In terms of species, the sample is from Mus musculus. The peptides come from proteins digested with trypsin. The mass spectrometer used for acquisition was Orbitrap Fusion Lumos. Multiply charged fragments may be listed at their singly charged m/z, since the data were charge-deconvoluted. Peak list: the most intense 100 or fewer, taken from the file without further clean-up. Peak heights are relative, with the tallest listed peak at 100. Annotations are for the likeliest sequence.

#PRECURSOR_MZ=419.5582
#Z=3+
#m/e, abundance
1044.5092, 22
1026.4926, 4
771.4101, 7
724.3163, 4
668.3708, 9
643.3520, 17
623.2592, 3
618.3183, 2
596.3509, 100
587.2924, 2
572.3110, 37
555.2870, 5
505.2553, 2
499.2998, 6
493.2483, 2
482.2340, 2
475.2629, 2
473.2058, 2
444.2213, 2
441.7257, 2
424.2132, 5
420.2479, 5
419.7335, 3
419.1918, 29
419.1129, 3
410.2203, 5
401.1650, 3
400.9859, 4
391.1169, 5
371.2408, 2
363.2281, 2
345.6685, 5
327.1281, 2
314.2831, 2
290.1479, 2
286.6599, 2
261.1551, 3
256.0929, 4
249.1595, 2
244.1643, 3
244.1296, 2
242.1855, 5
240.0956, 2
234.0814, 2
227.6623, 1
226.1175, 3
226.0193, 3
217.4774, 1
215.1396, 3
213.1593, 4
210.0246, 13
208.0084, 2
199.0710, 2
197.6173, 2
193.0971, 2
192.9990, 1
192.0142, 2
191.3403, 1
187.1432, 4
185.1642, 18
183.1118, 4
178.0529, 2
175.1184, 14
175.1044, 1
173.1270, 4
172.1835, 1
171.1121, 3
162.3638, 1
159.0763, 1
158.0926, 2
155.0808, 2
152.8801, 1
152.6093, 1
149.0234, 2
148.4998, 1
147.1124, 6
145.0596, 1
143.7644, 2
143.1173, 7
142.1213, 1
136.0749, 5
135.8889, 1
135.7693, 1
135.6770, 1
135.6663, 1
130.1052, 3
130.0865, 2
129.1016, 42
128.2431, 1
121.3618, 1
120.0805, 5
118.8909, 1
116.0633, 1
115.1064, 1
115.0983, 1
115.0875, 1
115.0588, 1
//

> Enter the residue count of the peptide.
It has 12 residues.

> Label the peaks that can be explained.
147.1124 -> y1; 475.2629 -> y4; 572.3110 -> y5; 286.6599 -> y5++; 643.3520 -> y6; 771.4101 -> y7; 1044.5092 -> y10; 213.1593 -> b2; 129.1016 -> y1-H2O; 130.0865 -> y1-NH3; 244.1296 -> y2-H2O; 555.2870 -> y5-NH3; 441.7257 -> y8-H2O++; 1026.4926 -> y10-H2O; 185.1642 -> a2; 242.1855 -> a3; 226.1175 -> internal APG; 130.1052 -> y1-H2O isotope

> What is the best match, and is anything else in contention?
{"LVGSEQAPGRDK": 0.99}

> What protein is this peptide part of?
Rab-like protein 6 (Rabl6, Q5U3K5), residues 8 to 19.

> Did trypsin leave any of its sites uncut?
1 (after R10).

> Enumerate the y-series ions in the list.
y1, y4, y5, y6, y7 and y10.